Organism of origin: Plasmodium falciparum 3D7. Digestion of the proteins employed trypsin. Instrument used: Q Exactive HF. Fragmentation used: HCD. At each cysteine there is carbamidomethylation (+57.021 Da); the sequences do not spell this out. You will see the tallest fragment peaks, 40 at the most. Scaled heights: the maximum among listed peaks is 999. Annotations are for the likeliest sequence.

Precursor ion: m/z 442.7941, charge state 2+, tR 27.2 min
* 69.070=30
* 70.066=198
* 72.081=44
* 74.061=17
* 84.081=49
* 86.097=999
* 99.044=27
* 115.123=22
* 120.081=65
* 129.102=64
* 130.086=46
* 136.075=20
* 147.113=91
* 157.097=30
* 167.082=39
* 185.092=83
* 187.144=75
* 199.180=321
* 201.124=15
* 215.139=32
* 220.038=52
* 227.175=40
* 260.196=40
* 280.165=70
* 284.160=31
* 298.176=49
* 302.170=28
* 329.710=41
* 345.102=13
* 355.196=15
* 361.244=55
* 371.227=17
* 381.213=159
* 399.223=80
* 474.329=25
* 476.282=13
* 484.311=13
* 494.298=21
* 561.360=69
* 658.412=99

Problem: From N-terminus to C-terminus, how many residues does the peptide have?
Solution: Number of residues: 8.

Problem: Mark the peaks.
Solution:
ion	m/z
y(1) +K	147.113
y(2) +I	260.196
y(3) +T	361.244
y(4) +L	474.329
y(5) +S	561.360
y(6) +P	658.412
y(6)^2	329.710
b(2) +II	227.175
y(1)-H2O	129.102
y(1)-NH3	130.086
a(2)	199.180
int PS-CO	157.097
int PS-H2O	167.082
int PS	185.092
int LT-CO	187.144
int SL	201.124
int LT	215.139
int IPS-H2O	280.165
int SLT-H2O	284.160
int IPS	298.176
int SLT	302.170
int PSLT	399.223
imm. P	70.066
imm. T	74.061
imm. K-NH3	84.081
imm. L/I	86.097

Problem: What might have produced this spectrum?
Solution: IIPSLTIK [confident]

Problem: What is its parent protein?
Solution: Malate:quinone oxidoreductase (PF3D7_0616800, C6KT09), residues 427 to 434.

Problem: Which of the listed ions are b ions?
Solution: b2.